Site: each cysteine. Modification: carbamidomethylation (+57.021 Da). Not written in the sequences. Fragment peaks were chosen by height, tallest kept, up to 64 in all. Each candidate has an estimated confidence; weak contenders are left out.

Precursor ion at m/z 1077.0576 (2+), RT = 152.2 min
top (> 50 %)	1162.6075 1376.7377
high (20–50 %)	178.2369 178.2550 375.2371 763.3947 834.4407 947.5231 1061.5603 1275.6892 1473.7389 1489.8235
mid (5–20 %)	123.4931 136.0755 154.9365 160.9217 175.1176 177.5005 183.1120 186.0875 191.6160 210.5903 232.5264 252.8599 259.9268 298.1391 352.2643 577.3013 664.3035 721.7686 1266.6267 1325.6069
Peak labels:
mz,ion
175.1176,y1+
375.2371,y3+
577.3013,y5+
763.3947,y7+
834.4407,y8+
947.5231,y9+
1061.5603,y10+
1162.6075,y11+
1275.6892,y12+
1376.7377,y13+
1489.8235,y14+
186.0875,b2+
664.3035,b6+
136.0755,imm Y
Likeliest peptide: ANYDSLLTLTNLASVSDSIR (99%)
Theoretical neutral mass: 2152.1012 Da | Precursor mass error: -0.2 ppm | Matched intensity: 68% | Backbone bonds with an ion: 12 of 19 | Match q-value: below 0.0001 | Protein: UNC-45 (unc-45, G5EG62) | Position in protein: 748-767 | Measured neutral mass: 2152.101 Da

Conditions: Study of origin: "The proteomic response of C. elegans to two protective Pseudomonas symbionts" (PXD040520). The material is from Caenorhabditis elegans. Recorded for this sample: material: whole body; genotype: wild type; treatment: Escherichia coli OP50 (control); time: 12 h post L4 (young adult); medium: peptone-free medium plates. The digest was prepared with trypsin. Acquisition details: instrument Orbitrap Fusion Lumos, fragmentation HCD.